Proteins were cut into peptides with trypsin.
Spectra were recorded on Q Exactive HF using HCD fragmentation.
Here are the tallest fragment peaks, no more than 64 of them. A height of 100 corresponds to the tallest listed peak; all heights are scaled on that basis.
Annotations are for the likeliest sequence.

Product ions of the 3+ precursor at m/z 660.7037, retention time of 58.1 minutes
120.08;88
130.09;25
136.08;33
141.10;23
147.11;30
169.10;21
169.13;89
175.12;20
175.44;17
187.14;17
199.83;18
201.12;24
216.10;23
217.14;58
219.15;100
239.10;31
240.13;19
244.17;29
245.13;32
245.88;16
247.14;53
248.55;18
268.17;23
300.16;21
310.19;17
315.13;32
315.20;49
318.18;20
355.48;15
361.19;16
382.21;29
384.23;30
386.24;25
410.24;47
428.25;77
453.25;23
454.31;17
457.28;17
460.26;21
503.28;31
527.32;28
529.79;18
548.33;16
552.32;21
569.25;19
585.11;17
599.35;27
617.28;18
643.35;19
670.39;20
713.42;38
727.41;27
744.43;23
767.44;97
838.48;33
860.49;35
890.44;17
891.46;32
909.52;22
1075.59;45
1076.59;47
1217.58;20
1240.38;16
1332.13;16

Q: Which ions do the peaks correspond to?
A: a2 = 219.15; y9 = 767.44; immonium F = 120.08; b2 = 247.14; y3 = 315.20; internal PVAAA = 410.24; y10 = 838.48; y9^2 = 384.23; y1 = 147.11; internal PAAAA = 382.21; b8 = 727.41; y7 = 599.35; y1-NH3 = 130.09; y4 = 386.24; y2-NH3 = 201.12; internal APV = 268.17; internal PAAAAA = 453.25; y11 = 909.52; b5 = 460.26; b3 = 318.18; y8 = 670.39; internal AAP = 240.13; y5 = 457.28

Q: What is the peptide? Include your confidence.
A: FVAAAPVAAATTAAPAAAAAPAK
Posterior probability: 0.99
Alternatives: none

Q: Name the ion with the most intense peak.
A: m/z 219.15 represents a2, namely the first 2 residues (FV), charge 1+, minus CO.

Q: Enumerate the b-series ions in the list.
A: b2, b3, b5 and b8.